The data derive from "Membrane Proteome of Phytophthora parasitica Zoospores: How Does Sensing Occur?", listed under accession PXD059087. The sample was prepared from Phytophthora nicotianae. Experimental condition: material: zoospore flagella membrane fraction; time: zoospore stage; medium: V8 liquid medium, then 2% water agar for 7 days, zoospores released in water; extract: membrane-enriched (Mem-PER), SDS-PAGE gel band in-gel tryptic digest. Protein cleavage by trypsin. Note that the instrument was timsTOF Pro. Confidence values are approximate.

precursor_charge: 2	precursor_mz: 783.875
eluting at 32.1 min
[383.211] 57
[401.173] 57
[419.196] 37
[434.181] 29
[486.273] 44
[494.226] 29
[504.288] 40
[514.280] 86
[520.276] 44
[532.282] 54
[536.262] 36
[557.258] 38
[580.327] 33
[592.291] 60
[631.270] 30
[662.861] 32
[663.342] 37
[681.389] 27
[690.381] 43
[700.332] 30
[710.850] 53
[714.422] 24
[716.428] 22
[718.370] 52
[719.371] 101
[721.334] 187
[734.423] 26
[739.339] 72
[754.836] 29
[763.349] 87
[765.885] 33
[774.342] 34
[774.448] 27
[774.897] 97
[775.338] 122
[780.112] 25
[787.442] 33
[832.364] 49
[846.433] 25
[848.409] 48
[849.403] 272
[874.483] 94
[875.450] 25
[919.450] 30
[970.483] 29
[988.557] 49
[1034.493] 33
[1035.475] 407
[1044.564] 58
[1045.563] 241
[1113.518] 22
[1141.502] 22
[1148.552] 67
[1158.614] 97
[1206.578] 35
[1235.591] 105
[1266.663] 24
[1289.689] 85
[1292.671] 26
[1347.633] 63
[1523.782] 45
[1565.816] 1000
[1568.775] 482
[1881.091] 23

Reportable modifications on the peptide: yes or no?
Yes. To report: deamidation on Q8 and carbamidomethylation on C11.

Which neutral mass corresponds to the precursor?
Taking the proton mass 1.00728 off the m/z and then multiplying by 2 gives 1565.735 Da.

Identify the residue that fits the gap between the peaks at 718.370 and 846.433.
The two peaks differ by 128.063; this matches glutamine (Q), residue mass 128.059.

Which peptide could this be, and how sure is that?
MSLSLWQQ(+0.98)GTC(+57.02)VR
Estimated probability: 0.99

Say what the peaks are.
419.196 = b4, 504.288 = a5, 514.280 = b5-H2O, 532.282 = b5, 592.291 = y5, 718.370 = b6, 721.334 = y6, 832.364 = y7-NH3, 846.433 = b7, 849.403 = y7, 1035.475 = y8, 1148.552 = y9, 1235.591 = y10

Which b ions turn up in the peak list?
b4, b5, b6 and b7.

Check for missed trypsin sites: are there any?
No missed sites.